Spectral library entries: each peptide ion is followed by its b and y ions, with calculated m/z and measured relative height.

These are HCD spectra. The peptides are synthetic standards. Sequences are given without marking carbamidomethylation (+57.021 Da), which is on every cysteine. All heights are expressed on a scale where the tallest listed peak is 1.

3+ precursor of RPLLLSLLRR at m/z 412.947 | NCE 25
175.12 <0.310> y1
222.66 <0.030> y3(2+)
254.16 <0.010> b2
279.20 <0.040> y4(2+)
297.21 <0.020> b5(2+)
322.71 <0.050> y5(2+)
331.22 <0.040> y2
340.73 <0.050> b6(2+)
367.25 <0.080> b3
379.26 <0.020> y6(2+)
435.80 <0.040> y7(2+)
444.30 <0.090> y3
480.33 <0.290> b4
492.34 <0.050> y8(2+)
531.86 <0.390> b9(2+)
540.87 <1.000> y9(2+)
557.39 <0.030> y4
593.41 <0.110> b5
644.42 <0.050> y5
680.45 <0.090> b6
757.50 <0.010> y6
793.53 <0.030> b7
906.61 <0.020> b8

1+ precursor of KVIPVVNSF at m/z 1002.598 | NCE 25
341.25 <0.060> b3
367.16 <0.020> y3
466.23 <0.040> y4
537.38 <0.140> b5
636.44 <0.290> b6
662.35 <1.000> y6
750.49 <0.110> b7
775.43 <0.180> y7
837.52 <0.120> b8

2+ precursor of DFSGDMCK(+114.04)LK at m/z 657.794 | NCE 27
147.11 <0.220> y1
260.20 <0.060> y2
263.10 <0.430> b2
350.13 <0.130> b3
454.72 <0.050> y6(2+)
483.23 <0.070> y7(2+)
502.33 <0.070> y3
526.75 <0.530> y8(2+)
600.28 <0.140> y9(2+)
662.37 <0.220> y4
793.41 <0.270> y5
908.43 <0.260> y6
965.45 <0.570> y7
1052.49 <1.000> y8
1168.48 <0.050> b9

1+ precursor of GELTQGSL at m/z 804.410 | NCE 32
132.10 <0.100> y1
187.07 <0.820> b2
219.13 <0.220> y2
276.16 <0.060> y3
300.16 <1.000> b3
401.20 <0.940> b4
404.21 <0.530> y4
505.26 <0.340> y5
529.26 <0.140> b5
586.28 <0.150> b6
673.32 <0.130> b7

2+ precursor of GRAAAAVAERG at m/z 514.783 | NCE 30
214.13 <0.510> b2
232.14 <0.630> y2
285.17 <0.120> b3
299.18 <0.060> b7(2+)
334.70 <0.050> b8(2+)
361.18 <0.090> y3
427.24 <0.060> b5
432.22 <0.260> y4
477.27 <0.990> b10(2+)
486.27 <0.770> y10(2+)
498.28 <0.240> b6
531.29 <0.270> y5
597.35 <0.580> b7
602.33 <0.460> y6
668.38 <0.410> b8
673.36 <0.480> y7
744.40 <0.390> y8
797.43 <0.580> b9
815.44 <1.000> y9

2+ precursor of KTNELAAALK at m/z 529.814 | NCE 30
147.11 <0.520> y1
260.20 <0.270> y2
331.23 <0.210> y3
344.19 <0.160> b3
402.27 <0.180> y4
473.24 <0.070> b4
473.31 <0.490> y5
586.32 <0.060> b5
586.39 <0.250> y6
657.36 <0.120> b6
715.43 <1.000> y7
728.39 <0.150> b7
799.43 <0.400> b8
912.51 <0.140> b9

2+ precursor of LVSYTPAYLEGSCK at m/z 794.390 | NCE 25
213.16 <0.230> b2
300.19 <0.090> b3
307.14 <0.010> y2
451.20 <0.040> y4
463.26 <0.020> b4
512.74 <0.100> y9(2+)
563.27 <0.070> y10(2+)
564.30 <0.110> b5
580.24 <0.050> y5
688.31 <0.020> y12(2+)
693.32 <0.060> y6
856.39 <0.060> y7
927.42 <0.040> y8
1024.48 <1.000> y9
1125.52 <0.250> y10
1288.59 <0.090> y11
1375.62 <0.470> y12
1474.69 <0.010> y13